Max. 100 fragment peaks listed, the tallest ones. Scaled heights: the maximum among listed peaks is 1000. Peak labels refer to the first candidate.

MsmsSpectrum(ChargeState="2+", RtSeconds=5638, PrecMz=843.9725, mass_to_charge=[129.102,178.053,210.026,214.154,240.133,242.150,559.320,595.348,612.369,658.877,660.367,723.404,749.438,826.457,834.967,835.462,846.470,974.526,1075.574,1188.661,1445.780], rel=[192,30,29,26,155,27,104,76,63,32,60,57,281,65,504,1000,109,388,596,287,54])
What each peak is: 559.320 y5, 660.367 y6 +T, 846.470 y8 +SV, 974.526 y10 +GA, 1075.574 y11 +T, 1188.661 y12 +L, 658.877 y13^2 +K, 1445.780 y14 +E, 723.404 y14^2, 242.150 b2 +QI, 612.369 b5 +EKL, 595.348 b5-NH3, 214.154 a2, 834.967 precursor-H2O^2, 835.462 precursor-NH3^2
Matches:
1. QIEKLTGASVTPISSR (near certain, 99%)
PTMs: none
Formula: C72H127N21O25
Bonds covered: 8 of 15
Source protein: Polyhydroxyalkanoate granule-associated protein GA2 (PP_5007, Q88D21)
Order not shown by the fragments: Q1-I2, G7-A8, S9-V10, P12-R16

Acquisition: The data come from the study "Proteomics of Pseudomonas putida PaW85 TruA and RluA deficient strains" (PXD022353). The biological material was derived from Pseudomonas putida KT2440. The sample: strain: PaW85 (KT2440 isogenic); material: whole cells; genotype: truA deletion; medium: M9 glucose + casamino acids; time: mid-log phase. The protease used was trypsin. Run on LTQ Orbitrap XL.